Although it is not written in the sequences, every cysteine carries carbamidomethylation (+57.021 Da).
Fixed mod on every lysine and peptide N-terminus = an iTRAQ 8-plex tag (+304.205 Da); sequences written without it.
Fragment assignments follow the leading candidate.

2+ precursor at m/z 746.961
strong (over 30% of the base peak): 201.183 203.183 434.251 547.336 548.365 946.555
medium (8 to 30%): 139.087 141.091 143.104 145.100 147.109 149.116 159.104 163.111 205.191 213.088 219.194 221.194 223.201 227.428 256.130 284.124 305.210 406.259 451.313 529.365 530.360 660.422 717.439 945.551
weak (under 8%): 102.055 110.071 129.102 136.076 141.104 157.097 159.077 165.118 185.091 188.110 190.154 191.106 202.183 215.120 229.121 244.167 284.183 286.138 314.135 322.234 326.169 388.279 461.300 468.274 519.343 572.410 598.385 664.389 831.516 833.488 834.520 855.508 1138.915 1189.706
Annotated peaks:
m/z 451.313: y1 +K
m/z 548.365: y2 +P
m/z 833.488: y5 +GLD
m/z 434.251: b1 +E
m/z 547.336: b2 +I
m/z 660.422: b3 +L
m/z 717.439: b4 +G
m/z 945.551: b6 +LD
m/z 530.360: y2-H2O
m/z 406.259: a1
m/z 519.343: a2
m/z 286.138: internal-GLD
m/z 326.169: internal-LDP
m/z 102.055: E immonium
m/z 305.210: intact tag
Rank 1: EILGLDPK, 95%
Modifications: only the fixed ones
Molecular formula: C54[13C]14H117N15[15N]2O19
Monoisotopic mass: 1491.9122 Da
Matched intensity: 41%
Bonds covered: 6 of 7
From protein: GDP-fucose protein O-fucosyltransferase 2 (POFUT2, A0A452DLV8)
Protein's organism: Capra hircus
Residues whose order the peaks leave open: L5-D6

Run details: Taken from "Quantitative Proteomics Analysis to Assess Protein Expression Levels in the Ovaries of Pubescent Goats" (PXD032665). The biological material was derived from Capra hircus. The sample: strain: Anhui white goat; material: ovary; itraq mix: prepubertal and pubertal ovaries. Enzyme: trypsin. Spectra from Q Exactive HF.